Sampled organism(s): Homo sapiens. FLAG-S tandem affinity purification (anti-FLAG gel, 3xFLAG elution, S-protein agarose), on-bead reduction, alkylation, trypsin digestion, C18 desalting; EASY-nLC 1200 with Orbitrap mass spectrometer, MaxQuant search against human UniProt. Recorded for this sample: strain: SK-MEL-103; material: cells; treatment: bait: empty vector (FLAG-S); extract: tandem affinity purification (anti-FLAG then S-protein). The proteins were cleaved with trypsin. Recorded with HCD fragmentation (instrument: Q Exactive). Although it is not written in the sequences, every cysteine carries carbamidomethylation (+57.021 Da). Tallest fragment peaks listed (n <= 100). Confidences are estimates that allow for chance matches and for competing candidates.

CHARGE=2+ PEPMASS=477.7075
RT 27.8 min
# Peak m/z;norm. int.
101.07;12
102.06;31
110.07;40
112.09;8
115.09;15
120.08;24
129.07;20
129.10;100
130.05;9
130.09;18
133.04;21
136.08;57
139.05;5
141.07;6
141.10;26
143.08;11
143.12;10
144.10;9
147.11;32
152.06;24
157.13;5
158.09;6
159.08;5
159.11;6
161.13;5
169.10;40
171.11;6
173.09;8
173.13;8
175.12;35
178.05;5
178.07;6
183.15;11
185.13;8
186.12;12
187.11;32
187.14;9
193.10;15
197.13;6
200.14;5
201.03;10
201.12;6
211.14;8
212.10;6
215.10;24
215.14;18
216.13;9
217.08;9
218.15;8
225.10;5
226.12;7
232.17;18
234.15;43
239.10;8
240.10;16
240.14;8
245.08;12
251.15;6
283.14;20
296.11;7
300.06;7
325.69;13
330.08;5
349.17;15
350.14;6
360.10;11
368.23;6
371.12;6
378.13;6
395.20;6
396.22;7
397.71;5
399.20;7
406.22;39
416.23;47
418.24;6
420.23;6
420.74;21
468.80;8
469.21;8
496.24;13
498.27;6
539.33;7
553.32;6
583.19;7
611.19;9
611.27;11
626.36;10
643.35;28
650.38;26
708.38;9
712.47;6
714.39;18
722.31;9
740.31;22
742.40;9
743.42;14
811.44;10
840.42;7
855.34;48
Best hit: VDEDFDSK
Confidence: confident
Close rivals: none
Modifications: none
Formula: C40H59N9O18
Matched intensity: 31%
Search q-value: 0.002
From protein: EF-hand domain-containing protein D2 (EFHD2, Q96C19)
Location: 140-147
Cleavage: one end was not made by the enzyme
Order taken from the database: none
Ion assignments: {"102.06": "Imm-E", "120.08": "Imm-F", "129.10": "y1-H2O", "130.09": "y1-NH3", "147.11": "y1", "187.11": "a2", "215.10": "b2", "216.13": "y2-H2O", "234.15": "y2", "349.17": "y3", "350.14": "internal FDS", "360.10": "internal DED", "378.13": "internal DFD", "496.24": "y4", "611.27": "y5", "722.31": "y6-H2O", "740.31": "y6", "855.34": "y7"}